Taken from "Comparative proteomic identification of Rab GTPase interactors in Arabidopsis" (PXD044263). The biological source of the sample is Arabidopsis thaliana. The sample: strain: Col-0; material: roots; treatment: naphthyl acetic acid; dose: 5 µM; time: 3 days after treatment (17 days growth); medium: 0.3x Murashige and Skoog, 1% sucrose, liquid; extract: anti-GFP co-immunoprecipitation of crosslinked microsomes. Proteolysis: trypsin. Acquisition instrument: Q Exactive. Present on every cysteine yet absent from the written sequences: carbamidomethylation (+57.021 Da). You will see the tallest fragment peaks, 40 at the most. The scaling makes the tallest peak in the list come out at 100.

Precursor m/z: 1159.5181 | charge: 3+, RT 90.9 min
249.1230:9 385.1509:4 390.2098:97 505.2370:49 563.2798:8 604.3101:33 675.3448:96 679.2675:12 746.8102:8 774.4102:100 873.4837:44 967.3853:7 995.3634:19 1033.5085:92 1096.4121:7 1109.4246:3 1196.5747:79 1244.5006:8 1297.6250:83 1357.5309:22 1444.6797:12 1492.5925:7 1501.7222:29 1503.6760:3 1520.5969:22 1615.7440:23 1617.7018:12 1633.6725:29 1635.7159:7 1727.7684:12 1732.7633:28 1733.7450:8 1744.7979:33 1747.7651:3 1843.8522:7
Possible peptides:
1. FTYNCDGHTFNYLVENGFTYCVVAVDSAGR, probability 99%
Theoretical neutral mass: 3475.5238 Da
Mass error: +2.5 ppm
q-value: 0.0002
Measured neutral mass: 3475.532 Da
Order not fixed by the main ion series: F1-T2, Y3-H8, F10-N11, S27-R30
Peak labels: 390.2098 y4, 505.2370 y5, 604.3101 y6, 675.3448 y7, 774.4102 y8, 873.4837 y9, 1033.5085 y10, 1196.5747 y11, 1297.6250 y12, 1444.6797 y13, 1501.7222 y14, 1615.7440 y15, 1744.7979 y16, 1843.8522 y17, 249.1230 b2, 995.3634 b8, 1096.4121 b9, 1357.5309 b11, 679.2675 b11^2+, 1520.5969 b12, 1633.6725 b13, 1732.7633 b14, 1727.7684 y16-NH3, 1492.5925 a12